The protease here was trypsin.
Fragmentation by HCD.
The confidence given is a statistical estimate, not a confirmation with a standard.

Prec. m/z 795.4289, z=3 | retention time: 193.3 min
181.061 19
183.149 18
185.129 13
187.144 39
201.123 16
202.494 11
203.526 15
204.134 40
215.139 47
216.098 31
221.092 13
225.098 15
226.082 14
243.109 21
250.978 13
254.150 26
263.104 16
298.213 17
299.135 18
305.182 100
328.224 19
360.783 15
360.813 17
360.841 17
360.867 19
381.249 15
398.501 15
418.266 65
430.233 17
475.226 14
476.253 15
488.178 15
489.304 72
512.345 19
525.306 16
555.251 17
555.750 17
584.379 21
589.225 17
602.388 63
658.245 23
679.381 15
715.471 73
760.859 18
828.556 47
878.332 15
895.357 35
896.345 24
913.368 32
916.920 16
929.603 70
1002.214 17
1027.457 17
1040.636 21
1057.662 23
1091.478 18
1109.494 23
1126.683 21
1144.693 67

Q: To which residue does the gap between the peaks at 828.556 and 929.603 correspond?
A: The gap comes to 101.047. The residue that fits is threonine (T), residue mass 101.048.

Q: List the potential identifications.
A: QNFDTSYGLTLSQTLLLALTGK [0.99]

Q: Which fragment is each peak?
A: 204.13 y2 | 305.18 y3 | 418.27 y4 | 489.30 y5 | 602.39 y6 | 715.47 y7 | 828.56 y8 | 929.60 y9 | 1057.66 y10 | 1144.69 y11 | 243.11 b2 | 913.37 b8 | 201.12 y4-NH3^2+ | 584.38 y6-H2O | 1040.64 y10-NH3 | 1126.68 y11-H2O | 225.10 b2-H2O | 226.08 b2-NH3 | 488.18 b4-NH3 | 589.23 b5-NH3 | 895.36 b8-H2O | 896.35 b8-NH3 | 1109.49 b10-H2O | 185.13 int(LA) | 187.14 int(LT-CO) | 215.14 int(LT) | 216.10 int(SQ) | 221.09 int(YG) | 263.10 int(FD) | 298.21 int(LLA) | 328.22 int(LTL)

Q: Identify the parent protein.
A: Adenylosuccinate lyase (purB, Q8KDQ6), residues 343 to 364.

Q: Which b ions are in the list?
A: b2 and b8.

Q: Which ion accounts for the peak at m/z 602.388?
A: That's y6 at m/z 602.388, in other words the last 6 residues (LALTGK), charge 1+.

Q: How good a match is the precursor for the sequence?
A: The expected m/z is 795.4284, making the error +0.6 ppm.